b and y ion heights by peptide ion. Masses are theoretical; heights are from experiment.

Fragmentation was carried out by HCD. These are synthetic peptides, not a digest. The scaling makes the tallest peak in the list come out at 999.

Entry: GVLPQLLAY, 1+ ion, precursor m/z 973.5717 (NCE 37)
add_peak(157.0972, 360) <b2>
add_peak(182.0812, 260) <y1>
add_peak(253.1183, 569) <y2>
add_peak(270.1812, 999) <b3>
add_peak(366.2024, 70) <y3>
add_peak(367.2340, 200) <b4>
add_peak(479.2864, 50) <y4>
add_peak(495.2926, 609) <b5>
add_peak(608.3766, 519) <b6>
add_peak(704.3978, 200) <y6>
add_peak(721.4607, 30) <b7>

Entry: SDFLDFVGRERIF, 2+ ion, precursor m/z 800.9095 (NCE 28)
add_peak(166.0863, 30) <y1>
add_peak(203.0663, 10) <b2>
add_peak(279.1703, 10) <y2>
add_peak(350.1347, 70) <b3>
add_peak(435.2714, 50) <y3>
add_peak(438.7561, 10) <y7++>
add_peak(463.2187, 10) <b4>
add_peak(512.2903, 669) <y8++>
add_peak(564.3140, 20) <y4>
add_peak(569.8038, 30) <y9++>
add_peak(578.2457, 30) <b5>
add_peak(626.3458, 20) <y10++>
add_peak(661.8280, 220) <b11++>
add_peak(699.8801, 999) <y11++>
add_peak(718.3701, 100) <b12++>
add_peak(725.3141, 30) <b6>
add_peak(777.4366, 10) <y6>
add_peak(824.3825, 20) <b7>
add_peak(1166.5476, 20) <b10>

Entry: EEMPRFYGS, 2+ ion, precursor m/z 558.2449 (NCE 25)
add_peak(106.0499, 160) <y1>
add_peak(163.0713, 200) <y2>
add_peak(259.0925, 370) <b2>
add_peak(326.1347, 40) <y3>
add_peak(363.6821, 200) <y6++>
add_peak(390.1329, 40) <b3>
add_peak(429.2024, 120) <y7++>
add_peak(473.2031, 10) <y4>
add_peak(629.3042, 80) <y5>
add_peak(643.2868, 20) <b5>
add_peak(726.3569, 999) <y6>
add_peak(790.3552, 40) <b6>
add_peak(857.3975, 370) <y7>
add_peak(953.4186, 80) <b7>
add_peak(986.4400, 20) <y8>
add_peak(1010.4400, 50) <b8>

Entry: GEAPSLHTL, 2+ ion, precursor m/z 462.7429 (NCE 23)
add_peak(132.1019, 80) <y1>
add_peak(187.0713, 719) <b2>
add_peak(233.1496, 40) <y2>
add_peak(258.1085, 320) <b3>
add_peak(334.1923, 699) <y6++>
add_peak(355.1612, 10) <b4>
add_peak(369.7109, 470) <y7++>
add_peak(370.2085, 230) <y3>
add_peak(397.1956, 30) <b8++>
add_peak(483.2926, 20) <y4>
add_peak(570.3246, 110) <y5>
add_peak(667.3774, 999) <y6>
add_peak(738.4145, 400) <y7>
add_peak(793.3839, 30) <b8>

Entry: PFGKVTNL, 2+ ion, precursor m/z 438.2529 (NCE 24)
add_peak(132.1019, 140) <y1>
add_peak(245.1284, 280) <b2>
add_peak(246.1448, 90) <y2>
add_peak(302.1499, 20) <b3>
add_peak(347.1925, 40) <y3>
add_peak(372.7056, 140) <b7++>
add_peak(430.2449, 210) <b4>
add_peak(529.3133, 70) <b5>
add_peak(574.3559, 20) <y5>
add_peak(630.3610, 140) <b6>
add_peak(631.3774, 999) <y6>
add_peak(744.4039, 100) <b7>
add_peak(778.4457, 979) <y7>

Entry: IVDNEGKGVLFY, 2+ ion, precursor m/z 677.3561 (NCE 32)
add_peak(182.0812, 749) <y1>
add_peak(213.1598, 599) <b2>
add_peak(328.1867, 170) <b3>
add_peak(329.1496, 999) <y2>
add_peak(407.2087, 20) <b8++>
add_peak(442.2336, 90) <y3>
add_peak(456.7449, 30) <y8++>
add_peak(513.2849, 20) <b10++>
add_peak(571.2722, 160) <b5>
add_peak(628.2937, 50) <b6>
add_peak(726.4185, 60) <y6>
add_peak(756.3887, 70) <b7>
add_peak(783.4399, 200) <y7>
add_peak(813.4101, 450) <b8>
add_peak(912.4825, 460) <y8>
add_peak(1025.5626, 280) <b10>
add_peak(1141.5524, 310) <y10>
add_peak(1172.6310, 30) <b11>
add_peak(1240.6208, 60) <y11>

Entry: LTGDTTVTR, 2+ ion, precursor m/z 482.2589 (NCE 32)
add_peak(175.1190, 190) <y1>
add_peak(215.1390, 170) <b2>
add_peak(276.1666, 30) <y2>
add_peak(375.2350, 50) <y3>
add_peak(387.1874, 40) <b4>
add_peak(425.7169, 10) <y8++>
add_peak(476.2827, 90) <y4>
add_peak(577.3304, 280) <y5>
add_peak(749.3788, 999) <y7>
add_peak(850.4265, 460) <y8>

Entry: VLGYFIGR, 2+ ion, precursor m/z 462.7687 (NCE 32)
add_peak(175.1190, 60) <y1>
add_peak(213.1598, 110) <b2>
add_peak(232.1404, 30) <y2>
add_peak(270.1812, 50) <b3>
add_peak(345.2245, 50) <y3>
add_peak(492.2929, 150) <y4>
add_peak(655.3562, 90) <y5>
add_peak(712.3777, 999) <y6>
add_peak(825.4617, 190) <y7>

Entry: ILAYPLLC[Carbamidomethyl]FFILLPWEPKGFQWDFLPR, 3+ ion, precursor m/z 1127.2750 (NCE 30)
add_peak(175.1190, 20) <y1>
add_peak(227.1754, 879) <b2>
add_peak(272.1717, 90) <y2>
add_peak(298.2125, 999) <b3>
add_peak(385.2558, 30) <y3>
add_peak(461.2758, 70) <b4>
add_peak(532.3242, 230) <y4>
add_peak(558.3286, 70) <b5>
add_peak(647.3511, 60) <y5>
add_peak(671.4127, 60) <b6>
add_peak(695.8669, 160) <y11++>
add_peak(760.3882, 30) <y12++>
add_peak(784.4968, 20) <b7>
add_peak(833.4304, 30) <y6>
add_peak(853.4279, 10) <y13++>
add_peak(901.9543, 380) <y14++>
add_peak(958.4963, 140) <y15++>
add_peak(961.4890, 40) <y7>
add_peak(1015.0383, 100) <y16++>
add_peak(1071.5804, 70) <y17++>
add_peak(1091.5958, 10) <b9>
add_peak(1108.5575, 20) <y8>
add_peak(1145.1146, 100) <y18++>
add_peak(1165.5789, 90) <y9>
add_peak(1218.6488, 90) <y19++>
add_peak(1238.6642, 40) <b10>
add_peak(1293.6738, 20) <y10>
add_peak(1298.6641, 130) <y20++>
add_peak(1351.7483, 10) <b11>
add_peak(1355.2062, 80) <y21++>
add_peak(1390.7267, 250) <y11>
add_peak(1460.2745, 210) <y23++>
add_peak(1519.7692, 40) <y12>
add_peak(1541.8063, 20) <y24++>
add_peak(1577.3248, 20) <y25++>
add_peak(1705.8485, 20) <y13>
add_peak(1802.9012, 260) <y14>

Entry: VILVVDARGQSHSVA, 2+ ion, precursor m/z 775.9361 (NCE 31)
add_peak(213.1598, 999) <b2>
add_peak(326.2438, 829) <b3>
add_peak(413.2143, 110) <y4>
add_peak(425.3122, 220) <b4>
add_peak(613.3178, 200) <y12++>
add_peak(638.3621, 380) <b12++>
add_peak(669.8599, 619) <y13++>
add_peak(681.8781, 819) <b13++>
add_peak(726.4019, 210) <y14++>
add_peak(731.4122, 400) <b14++>
add_peak(912.4646, 300) <y9>
add_peak(1027.4916, 440) <y10>
add_peak(1051.6259, 180) <b10>
add_peak(1126.5599, 669) <y11>
add_peak(1138.6578, 240) <b11>
add_peak(1225.6284, 370) <y12>
add_peak(1338.7124, 290) <y13>

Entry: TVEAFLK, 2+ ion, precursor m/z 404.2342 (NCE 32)
add_peak(147.1128, 400) <y1>
add_peak(201.1234, 310) <b2>
add_peak(260.1969, 440) <y2>
add_peak(330.1660, 100) <b3>
add_peak(401.2031, 60) <b4>
add_peak(407.2653, 320) <y3>
add_peak(478.3024, 250) <y4>
add_peak(607.3450, 999) <y5>
add_peak(706.4134, 170) <y6>

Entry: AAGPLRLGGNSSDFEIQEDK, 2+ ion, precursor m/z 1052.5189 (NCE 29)
add_peak(147.1128, 234) <y1>
add_peak(262.1397, 546) <y2>
add_peak(391.1823, 500) <y3>
add_peak(519.2409, 718) <y4>
add_peak(566.3409, 203) <b6>
add_peak(632.3250, 546) <y5>
add_peak(679.4250, 140) <b7>
add_peak(736.8600, 562) <b15++>
add_peak(761.3676, 172) <y6>
add_peak(793.4021, 250) <b16++>
add_peak(857.4314, 187) <b17++>
add_peak(908.4360, 593) <y7>
add_peak(979.4661, 312) <b19++>
add_peak(981.4818, 562) <y18++>
add_peak(994.5428, 109) <b11>
add_peak(1081.5748, 140) <b12>
add_peak(1196.6018, 952) <b13>
add_peak(1343.6703, 203) <b14>
add_peak(1425.6128, 125) <y13>
add_peak(1472.7129, 999) <b15>
add_peak(1585.7969, 812) <b16>
add_peak(1713.8555, 375) <b17>
add_peak(1842.8981, 281) <b18>
add_peak(1957.9250, 219) <b19>

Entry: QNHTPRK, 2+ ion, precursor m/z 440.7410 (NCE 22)
add_peak(147.1128, 176) <y1>
add_peak(243.1088, 353) <b2>
add_peak(319.6903, 764) <y5++>
add_peak(367.6883, 999) <b6++>
add_peak(380.1677, 176) <b3>
add_peak(400.2667, 940) <y3>
add_peak(481.2154, 235) <b4>
add_peak(501.3144, 646) <y4>
add_peak(638.3733, 940) <y5>